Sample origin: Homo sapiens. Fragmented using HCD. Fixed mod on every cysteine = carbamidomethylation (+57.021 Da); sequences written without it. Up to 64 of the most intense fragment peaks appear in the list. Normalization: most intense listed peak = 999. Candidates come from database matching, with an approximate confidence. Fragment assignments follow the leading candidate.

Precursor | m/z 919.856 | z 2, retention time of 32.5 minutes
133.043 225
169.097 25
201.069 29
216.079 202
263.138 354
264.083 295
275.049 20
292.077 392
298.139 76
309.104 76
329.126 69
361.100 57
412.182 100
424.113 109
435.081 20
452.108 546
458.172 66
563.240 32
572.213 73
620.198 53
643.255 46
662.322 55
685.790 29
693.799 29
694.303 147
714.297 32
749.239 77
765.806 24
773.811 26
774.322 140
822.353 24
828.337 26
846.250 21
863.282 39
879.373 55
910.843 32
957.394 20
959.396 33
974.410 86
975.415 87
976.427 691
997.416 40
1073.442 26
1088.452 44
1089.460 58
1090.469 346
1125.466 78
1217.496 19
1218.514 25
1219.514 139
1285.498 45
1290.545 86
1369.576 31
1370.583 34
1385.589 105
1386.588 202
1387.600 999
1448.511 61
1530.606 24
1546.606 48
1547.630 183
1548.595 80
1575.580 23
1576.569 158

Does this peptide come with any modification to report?
The answer is no.

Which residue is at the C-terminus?
F, that is, phenylalanine.

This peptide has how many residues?
Residue count: 15.

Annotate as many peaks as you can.
133.043 is a1; 169.097 is int(PA); 263.138 is y2; 264.083 is a2; 292.077 is b2; 298.139 is int(PAE); 329.126 is int(CPA); 412.182 is int(PAEN); 424.113 is a3; 452.108 is b3; 458.172 is int(CPAE); 620.198 is b5; 662.322 is y5; 685.790 is y12-NH3++; 694.303 is y12++; 714.297 is int(PGCRDQ); 749.239 is b6; 765.806 is y13-NH3++; 774.322 is y13++; 822.353 is y6; 846.250 is b7-NH3; 863.282 is b7; 879.373 is y7; 910.843 is precursor-H2O++; 959.396 is y8-NH3; 976.427 is y8; 1073.442 is y9-NH3; 1090.469 is y9; 1219.514 is y10; 1290.545 is y11; 1370.583 is y12-NH3; 1387.600 is y12; 1448.511 is b12; 1530.606 is y13-NH3; 1547.630 is y13; 1576.569 is b13

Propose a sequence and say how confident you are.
{"CMCPAENPGCRDQPF": "99%"}

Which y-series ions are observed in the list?
y2, y5, y6, y7, y8, y9, y10, y11, y12 and y13.

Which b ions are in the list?
b2, b3, b5, b6, b7, b12 and b13.